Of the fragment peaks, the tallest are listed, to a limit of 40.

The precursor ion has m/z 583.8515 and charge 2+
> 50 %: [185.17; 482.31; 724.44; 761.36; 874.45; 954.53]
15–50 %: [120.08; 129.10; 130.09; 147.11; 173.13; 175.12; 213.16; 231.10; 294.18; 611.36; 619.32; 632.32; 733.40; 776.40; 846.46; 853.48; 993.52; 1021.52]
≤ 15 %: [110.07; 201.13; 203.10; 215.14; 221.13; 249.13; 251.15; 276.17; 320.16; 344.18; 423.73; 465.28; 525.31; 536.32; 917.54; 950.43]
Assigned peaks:
  175.12 y1+
  482.31 y4+
  611.36 y5+
  724.44 y6+
  853.48 y7+
  954.53 y8+
  213.16 b2+
  465.28 y4-NH3+
  525.31 y9-H2O++
  185.17 a2+
  344.18 LTE internal
First choice: VLTELEPPIR, 90%
Mods: none
Theoretical neutral mass: 1165.6707 Da
Intensity explained: 38%
From protein: Dimethyl sulfoxide reductase DmsA (DEACI_1820, A0A8S0XWP5)

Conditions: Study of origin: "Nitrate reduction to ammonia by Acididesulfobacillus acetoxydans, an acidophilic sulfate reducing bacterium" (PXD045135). The sample was obtained from Acididesulfobacillus acetoxydans. Conditions of this sample: strain: DSM 29876; material: cells; medium: anoxic basal medium with glycerol and yeast extract; time: mid-exponential phase; treatment: nitrate as electron acceptor (20 mM nitrate). Digestion was done with trypsin. Fragmentation was carried out by HCD, with Orbitrap Exploris 480 as the instrument.